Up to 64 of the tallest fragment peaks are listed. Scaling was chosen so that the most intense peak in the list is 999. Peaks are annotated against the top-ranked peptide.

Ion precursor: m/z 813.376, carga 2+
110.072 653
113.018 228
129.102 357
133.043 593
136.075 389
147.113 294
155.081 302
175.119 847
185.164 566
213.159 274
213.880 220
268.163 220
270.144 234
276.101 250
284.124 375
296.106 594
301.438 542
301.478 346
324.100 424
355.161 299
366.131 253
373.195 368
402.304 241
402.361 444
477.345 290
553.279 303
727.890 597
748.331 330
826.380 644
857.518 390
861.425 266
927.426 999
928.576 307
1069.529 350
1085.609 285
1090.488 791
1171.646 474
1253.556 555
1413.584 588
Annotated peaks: y1 +R (175.119); y4 +SQY (553.279); y6 +SW (826.380); y7 +T (927.426); y8 +Y (1090.488); y9 +Y (1253.556); y10 +C[Carbamidomethyl] (1413.584); b2 +LV (213.159); b3 +C[Carbamidomethyl] (373.195); y11-NH3^2 (748.331); a2 (185.164); internal C[Carbamidomethyl]Y-CO (296.106); internal C[Carbamidomethyl]Y (324.100); imm C(cam) (133.043); imm Y (136.075)
Putative peptide: LVC[Carbamidomethyl]YYTSWSQYR (confidence 99%)
Mods: carbamidomethylation on C3; Molecular formula: C75H104N18O21S; Monoisotopic mass: 1624.7344 Da; Bonds covered: 7 of 11; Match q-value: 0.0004; Neutral mass: 1624.737 Da; Order not fixed by the main ion series: L1-V2, S7-W8, S9-Y11

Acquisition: The sample is from Sus scrofa domesticus. Proteolysis: trypsin. The spectra come from Q Exactive HF, and fragmentation was by HCD.